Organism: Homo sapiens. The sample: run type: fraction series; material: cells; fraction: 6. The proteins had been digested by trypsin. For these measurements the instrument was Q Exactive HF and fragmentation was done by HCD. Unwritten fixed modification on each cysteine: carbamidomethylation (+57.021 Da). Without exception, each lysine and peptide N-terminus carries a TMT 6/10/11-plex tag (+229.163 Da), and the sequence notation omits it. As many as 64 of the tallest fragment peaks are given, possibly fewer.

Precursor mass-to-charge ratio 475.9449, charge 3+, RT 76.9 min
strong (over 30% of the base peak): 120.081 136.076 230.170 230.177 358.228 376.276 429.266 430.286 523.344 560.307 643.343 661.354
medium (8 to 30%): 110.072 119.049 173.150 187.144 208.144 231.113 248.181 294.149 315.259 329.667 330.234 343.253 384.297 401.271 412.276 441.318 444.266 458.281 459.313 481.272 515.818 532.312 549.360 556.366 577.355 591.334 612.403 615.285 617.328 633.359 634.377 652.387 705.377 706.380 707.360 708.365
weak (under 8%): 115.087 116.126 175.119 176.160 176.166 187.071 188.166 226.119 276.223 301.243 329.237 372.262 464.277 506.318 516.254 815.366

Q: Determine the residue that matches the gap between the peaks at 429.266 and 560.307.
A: The spacing comes out at 131.041. That corresponds to methionine (M), residue mass 131.040.

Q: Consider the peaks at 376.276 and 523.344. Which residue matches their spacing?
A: A gap of 147.068 fits phenylalanine (F), residue mass 147.068.

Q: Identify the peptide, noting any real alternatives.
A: QAMTLEFK (prob. 0.99)

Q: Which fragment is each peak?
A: 376.276: y1, 523.344: y2, 652.387: y3, 358.228: b1, 429.266: b2, 560.307: b3, 661.354: b4, 506.318: y2-NH3, 634.377: y3-H2O, 643.343: b4-H2O, 330.234: a1, 401.271: a2, 532.312: a3, 633.359: a4, 120.081: imm. F, 230.170: cleaved tag

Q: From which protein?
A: Serine hydroxymethyltransferase, cytosolic (SHMT1, P34896), residues 318 to 325.

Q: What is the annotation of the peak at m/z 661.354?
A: m/z 661.354 is identified as b4, representing the first 4 residues (QAMT), charge 1+.

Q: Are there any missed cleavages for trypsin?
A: No.

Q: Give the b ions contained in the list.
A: b1, b2, b3 and b4.